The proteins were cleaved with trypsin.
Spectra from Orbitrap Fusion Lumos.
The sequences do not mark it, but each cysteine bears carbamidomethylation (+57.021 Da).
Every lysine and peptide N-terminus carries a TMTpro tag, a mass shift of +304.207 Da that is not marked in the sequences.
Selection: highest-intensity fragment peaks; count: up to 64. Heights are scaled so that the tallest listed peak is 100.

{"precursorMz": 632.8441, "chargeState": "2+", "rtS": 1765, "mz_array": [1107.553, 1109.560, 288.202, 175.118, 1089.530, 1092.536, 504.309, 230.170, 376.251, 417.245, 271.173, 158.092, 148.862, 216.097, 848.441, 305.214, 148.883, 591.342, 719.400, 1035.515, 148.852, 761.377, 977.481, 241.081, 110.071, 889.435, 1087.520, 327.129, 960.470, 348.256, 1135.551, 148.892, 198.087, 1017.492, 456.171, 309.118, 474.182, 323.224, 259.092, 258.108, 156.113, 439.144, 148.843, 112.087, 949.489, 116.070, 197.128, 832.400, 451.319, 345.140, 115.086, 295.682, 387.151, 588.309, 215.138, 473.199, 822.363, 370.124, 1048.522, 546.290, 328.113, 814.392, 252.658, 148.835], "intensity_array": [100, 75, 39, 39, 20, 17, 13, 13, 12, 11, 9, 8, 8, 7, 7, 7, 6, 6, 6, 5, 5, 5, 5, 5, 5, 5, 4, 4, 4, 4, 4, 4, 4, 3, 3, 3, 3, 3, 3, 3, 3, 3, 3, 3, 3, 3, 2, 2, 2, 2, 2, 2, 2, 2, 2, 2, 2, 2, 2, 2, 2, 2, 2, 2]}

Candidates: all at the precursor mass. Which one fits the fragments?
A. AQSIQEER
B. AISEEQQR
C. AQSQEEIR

Candidate C. Matched b and y ions per candidate: 6 for A, 3 for B and 12 for C.

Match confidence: confident
Labelled peaks:
y2	288.202
y1	175.118
b2	504.309
b1	376.251
y3	417.245
y2-NH3	271.173
y1-NH3	158.092
b5	848.441
cleaved tag	305.214
b3	591.342
b4	719.400
y6	761.377
b6	977.481
y7	889.435
int(SQE-H2O)	327.129
a1	348.256
int(SQEE)	474.182
imm R-NH3	112.087
a6	949.489
int(SQE)	345.140
int(QEE)	387.151
int(QSQE)	473.199
y4	546.290